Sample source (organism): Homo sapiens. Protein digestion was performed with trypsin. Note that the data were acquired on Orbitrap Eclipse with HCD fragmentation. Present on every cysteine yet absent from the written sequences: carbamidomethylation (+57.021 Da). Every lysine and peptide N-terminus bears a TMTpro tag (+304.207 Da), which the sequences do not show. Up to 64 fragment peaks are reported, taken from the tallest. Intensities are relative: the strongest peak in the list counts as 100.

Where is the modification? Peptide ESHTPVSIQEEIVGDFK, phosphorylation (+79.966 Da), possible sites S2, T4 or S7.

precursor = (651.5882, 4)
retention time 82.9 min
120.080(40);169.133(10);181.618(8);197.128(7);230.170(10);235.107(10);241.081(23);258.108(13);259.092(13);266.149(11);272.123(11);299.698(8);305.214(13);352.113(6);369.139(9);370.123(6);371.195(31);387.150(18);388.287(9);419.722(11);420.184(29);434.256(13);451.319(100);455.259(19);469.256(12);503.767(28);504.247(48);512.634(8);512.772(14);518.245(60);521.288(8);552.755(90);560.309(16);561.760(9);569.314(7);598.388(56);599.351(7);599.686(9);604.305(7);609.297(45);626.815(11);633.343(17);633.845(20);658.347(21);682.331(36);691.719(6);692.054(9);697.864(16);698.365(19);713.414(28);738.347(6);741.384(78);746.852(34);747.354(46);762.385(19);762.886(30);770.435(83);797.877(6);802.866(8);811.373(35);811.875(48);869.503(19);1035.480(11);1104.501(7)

Looking at b2 at 521.288 and b3 at 658.347, the match is with T4, not with S2. Placement on T4 fits b4^2 at 420.184, b6^2 at 518.245 and b6 at 1035.480; placement on S7 does not. The modification is located at T4, i.e. ESHT[+79.9663]PVSIQEEIVGDFK.

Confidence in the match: confident, 98%
Labelled peaks:
451.319	y1
598.388	y2
299.698	y2^2
713.414	y3
770.435	y4
869.503	y5
434.256	b1
521.288	b2
658.347	b3
420.184	b4^2
1035.480	b6
518.245	b6^2
561.760	b7^2
682.331	b9^2
746.852	b10^2
811.373	b11^2
741.384	b4-98
371.195	b4-98^2
419.722	b5-98^2
469.256	b6-98^2
1104.501	b7-18
512.772	b7-98^2
552.755	b7-18^2
569.314	b8-98^2
609.297	b8-18^2
633.343	b9-98^2
697.864	b10-98^2
738.347	b10-17^2
762.385	b11-98^2
802.866	b11-17^2
169.133	int. PV-28
197.128	int. PV
241.081	int. EE-18
258.108	int. QE
259.092	int. EE
272.123	int. VGD
369.139	int. QEE-18
387.150	int. QEE
120.080	imm(F)
305.214	whole tag
633.845	b9-98^2 13C
698.365	b10-98^2 13C
747.354	b10^2 13C
762.886	b11-98^2 13C
811.875	b11^2 13C